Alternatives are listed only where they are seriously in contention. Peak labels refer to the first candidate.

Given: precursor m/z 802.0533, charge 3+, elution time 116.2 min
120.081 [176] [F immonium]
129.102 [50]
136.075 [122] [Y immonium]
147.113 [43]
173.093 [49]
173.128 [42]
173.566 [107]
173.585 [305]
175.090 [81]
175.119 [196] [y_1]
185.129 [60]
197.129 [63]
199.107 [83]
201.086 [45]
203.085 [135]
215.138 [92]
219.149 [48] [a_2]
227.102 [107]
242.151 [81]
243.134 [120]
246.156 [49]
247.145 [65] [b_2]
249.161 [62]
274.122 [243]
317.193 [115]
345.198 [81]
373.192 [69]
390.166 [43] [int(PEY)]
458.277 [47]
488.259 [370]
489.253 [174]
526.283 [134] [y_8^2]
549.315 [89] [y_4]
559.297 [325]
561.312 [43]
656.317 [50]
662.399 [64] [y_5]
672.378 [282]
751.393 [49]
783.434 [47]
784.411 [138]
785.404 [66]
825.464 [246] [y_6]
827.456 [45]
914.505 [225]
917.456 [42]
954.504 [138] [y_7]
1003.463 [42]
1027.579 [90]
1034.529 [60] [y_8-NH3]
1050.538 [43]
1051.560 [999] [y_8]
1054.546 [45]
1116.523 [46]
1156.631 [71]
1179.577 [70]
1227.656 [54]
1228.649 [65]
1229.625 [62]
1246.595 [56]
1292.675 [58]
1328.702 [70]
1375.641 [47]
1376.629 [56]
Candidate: VFIMDNC(+45.99)EELIPEYLNFIR, 0.90
Theoretical neutral mass: 2403.1313 Da; Cleavages seen: 7 of 18; Protein match: Heat shock protein HSP 90-alpha (Hsp90aa1, P07901); Protein positions: 369-387; Observed mass: 2403.138 Da

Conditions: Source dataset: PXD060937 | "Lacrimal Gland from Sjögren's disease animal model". Organism of origin: Mus musculus. Sample conditions: material: lacrimal gland; strain: NOR/LtJ (NOD-derived); health: Sjögren's disease model (dry eye); time: 38 weeks of age; extract: urea lysate, S-Trap tryptic digest. The peptides come from proteins digested with trypsin. Peptides were fragmented with HCD and the spectra were recorded on Orbitrap Fusion ETD.